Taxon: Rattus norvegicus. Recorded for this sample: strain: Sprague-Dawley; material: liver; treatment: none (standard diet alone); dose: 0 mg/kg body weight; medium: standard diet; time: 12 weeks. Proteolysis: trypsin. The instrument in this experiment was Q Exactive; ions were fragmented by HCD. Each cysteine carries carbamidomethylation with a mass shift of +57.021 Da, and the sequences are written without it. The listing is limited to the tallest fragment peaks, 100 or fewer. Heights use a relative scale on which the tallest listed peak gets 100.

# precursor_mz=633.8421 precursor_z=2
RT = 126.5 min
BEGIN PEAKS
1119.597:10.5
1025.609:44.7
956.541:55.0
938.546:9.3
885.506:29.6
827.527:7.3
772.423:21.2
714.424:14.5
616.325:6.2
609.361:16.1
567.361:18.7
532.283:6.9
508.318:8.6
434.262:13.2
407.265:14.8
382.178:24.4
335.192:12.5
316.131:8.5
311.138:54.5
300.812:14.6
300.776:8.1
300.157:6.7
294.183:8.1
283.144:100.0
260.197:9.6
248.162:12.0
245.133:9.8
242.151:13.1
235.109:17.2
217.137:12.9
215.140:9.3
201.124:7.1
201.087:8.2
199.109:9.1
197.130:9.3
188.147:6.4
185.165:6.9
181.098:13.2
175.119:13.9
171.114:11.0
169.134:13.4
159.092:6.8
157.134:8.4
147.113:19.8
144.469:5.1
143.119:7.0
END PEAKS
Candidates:
#1 FYALYTTFIK | 0.99
PTMs: none
Molecular formula: C65H91N11O15
Error: +0.0 ppm
Matched intensity: 53%
Bond coverage: 9 of 9
Neutral mass: 1265.670 Da
Order taken from the database: none
Ions assigned: 283.144 -> a2+ | 956.541 -> y8+ | 311.138 -> b2+ | 885.506 -> y7+ | 382.178 -> b3+ | 772.423 -> y6+ | 147.113 -> y1+ | 235.109 -> internal YA | 609.361 -> y5+ | 407.265 -> y3+ | 1119.597 -> y9+ | 260.197 -> y2+ | 938.546 -> y8-H2O+ | 508.318 -> y4+